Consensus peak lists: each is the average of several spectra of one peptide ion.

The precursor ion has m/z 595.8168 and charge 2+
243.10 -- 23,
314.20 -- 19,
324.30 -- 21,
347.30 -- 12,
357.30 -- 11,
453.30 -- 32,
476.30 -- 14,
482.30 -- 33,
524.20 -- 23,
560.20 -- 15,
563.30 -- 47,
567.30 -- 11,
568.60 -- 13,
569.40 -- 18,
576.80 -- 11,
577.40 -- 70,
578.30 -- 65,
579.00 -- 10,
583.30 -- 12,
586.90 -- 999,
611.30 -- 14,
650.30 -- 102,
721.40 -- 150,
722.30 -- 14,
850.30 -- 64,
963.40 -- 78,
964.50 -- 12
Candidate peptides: {"QVLEASSESLK": 0.99}
Protein: Sterol-4-alpha-carboxylate 3-dehydrogenase erg26, decarboxylating (erg26, O43050)
Protein's organism: Schizosaccharomyces pombe
Order not shown by the fragments: Q1-V2, E8-K11
Assignments: 476.30 -> y4; 563.30 -> y5; 650.30 -> y6; 721.40 -> y7; 850.30 -> y8; 963.40 -> y9; 482.30 -> y9 2+; 243.10 -> y2-NH3; 324.30 -> b3-NH3; 453.30 -> b4-NH3; 524.20 -> b5-NH3; 586.90 -> prec-H2O 2+; 722.30 -> y7 iso1; 964.50 -> y9 iso1

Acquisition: The material is from Schizosaccharomyces pombe. Acquired with CID fragmentation. Fragment m/z values are accurate only to about 0.5.